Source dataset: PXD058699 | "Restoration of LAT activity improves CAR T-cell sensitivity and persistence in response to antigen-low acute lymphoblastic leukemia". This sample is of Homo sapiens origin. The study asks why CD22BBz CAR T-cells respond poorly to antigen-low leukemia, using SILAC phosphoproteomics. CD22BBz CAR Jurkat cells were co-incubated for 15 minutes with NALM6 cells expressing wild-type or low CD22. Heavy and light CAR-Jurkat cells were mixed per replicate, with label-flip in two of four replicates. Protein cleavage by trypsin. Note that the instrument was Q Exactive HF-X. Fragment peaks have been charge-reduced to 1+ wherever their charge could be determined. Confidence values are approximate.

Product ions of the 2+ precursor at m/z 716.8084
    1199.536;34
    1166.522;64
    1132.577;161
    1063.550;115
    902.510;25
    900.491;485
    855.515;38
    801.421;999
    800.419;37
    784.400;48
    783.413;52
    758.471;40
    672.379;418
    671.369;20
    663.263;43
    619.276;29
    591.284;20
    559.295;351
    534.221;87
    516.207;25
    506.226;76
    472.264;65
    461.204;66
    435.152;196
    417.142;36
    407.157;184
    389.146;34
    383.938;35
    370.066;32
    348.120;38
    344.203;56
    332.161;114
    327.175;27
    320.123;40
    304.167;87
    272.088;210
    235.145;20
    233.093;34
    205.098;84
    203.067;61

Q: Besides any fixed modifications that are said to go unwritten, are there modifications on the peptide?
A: Yes, namely phosphorylation on S3 and a heavy SILAC label on R11.

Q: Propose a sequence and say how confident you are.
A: {"SDS[+79.9663]YVELSQYR[+6.0201]": "98%"}

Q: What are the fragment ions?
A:
344.20: y2
472.26: y3
559.30: y4
672.38: y5
801.42: y6
900.49: y7
1063.55: y8
203.07: b2
370.07: b3
327.18: y2-NH3
783.41: y6-H2O
784.40: y6-NH3
1132.58: y9-H3PO4
272.09: b3-H3PO4
435.15: b4-H3PO4
534.22: b5-H3PO4
663.26: b6-H3PO4

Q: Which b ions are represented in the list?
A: b2 and b3.